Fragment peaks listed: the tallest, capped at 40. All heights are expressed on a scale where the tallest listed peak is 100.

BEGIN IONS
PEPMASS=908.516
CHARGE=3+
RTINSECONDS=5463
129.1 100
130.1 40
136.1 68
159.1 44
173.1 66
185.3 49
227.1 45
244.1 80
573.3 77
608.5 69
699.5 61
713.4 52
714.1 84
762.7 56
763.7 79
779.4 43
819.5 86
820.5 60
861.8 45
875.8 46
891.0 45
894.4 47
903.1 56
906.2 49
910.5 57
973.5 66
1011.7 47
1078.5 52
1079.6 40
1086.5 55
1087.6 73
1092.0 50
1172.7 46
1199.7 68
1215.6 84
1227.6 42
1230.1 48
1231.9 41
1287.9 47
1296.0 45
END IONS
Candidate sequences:
* PELAVDRVVVHPLVLLSVVDHFNR | 0.90
Modified residues: none; Calculated mass: 2722.5283 Da
Assignments: 227.1 -> b2, 573.3 -> y4, 608.5 -> b11²⁺, 713.4 -> b13²⁺, 819.5 -> b15²⁺, 973.5 -> y8, 1078.5 -> b10, 1079.6 -> b10+i, 1086.5 -> y9, 1199.7 -> y10, 1215.6 -> b11

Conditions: Taxon: Xenopus laevis. Conditions of this sample: material: egg extract; extract: biotinylated H3.3 N-terminal tail peptide pull-down, streptavidin beads. The digest was prepared with trypsin. The fragmentation method was HCD, and the measurements were made on Orbitrap Fusion. Low-resolution MS/MS; allow 0.5 m/z on fragment masses.